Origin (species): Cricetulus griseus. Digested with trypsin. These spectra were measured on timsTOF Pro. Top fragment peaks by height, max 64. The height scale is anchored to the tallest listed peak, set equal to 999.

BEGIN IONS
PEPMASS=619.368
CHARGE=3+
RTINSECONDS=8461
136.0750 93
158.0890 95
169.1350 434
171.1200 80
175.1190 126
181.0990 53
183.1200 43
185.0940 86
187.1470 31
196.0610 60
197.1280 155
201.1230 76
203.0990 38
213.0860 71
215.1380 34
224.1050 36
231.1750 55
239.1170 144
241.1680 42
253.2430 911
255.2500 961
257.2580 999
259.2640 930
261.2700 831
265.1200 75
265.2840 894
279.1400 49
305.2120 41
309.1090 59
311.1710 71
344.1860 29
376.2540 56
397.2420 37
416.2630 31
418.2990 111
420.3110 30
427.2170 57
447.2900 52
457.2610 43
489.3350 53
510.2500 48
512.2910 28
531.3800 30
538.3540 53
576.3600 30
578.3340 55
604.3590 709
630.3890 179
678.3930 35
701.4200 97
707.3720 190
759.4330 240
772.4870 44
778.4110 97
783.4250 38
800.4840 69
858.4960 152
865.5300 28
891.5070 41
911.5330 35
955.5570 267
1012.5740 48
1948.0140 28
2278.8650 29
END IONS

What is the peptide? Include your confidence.
(+304.21)-LADPVTPVETILQR (prob. 99%)

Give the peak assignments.
175.1190	y1
305.2120	whole tag
416.2630	y3
418.2990	b1
489.3350	b2
576.3600	a3
578.3340	y10++
604.3590	b3
630.3890	y5
701.4200	b4
759.4330	y6
772.4870	a5
800.4840	b5
858.4960	y7
955.5570	y8

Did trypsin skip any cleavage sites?
None present.

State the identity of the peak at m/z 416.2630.
m/z 416.2630 represents y3, namely the last 3 residues (LQR), charge 1+.

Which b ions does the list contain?
b1, b2, b3, b4 and b5.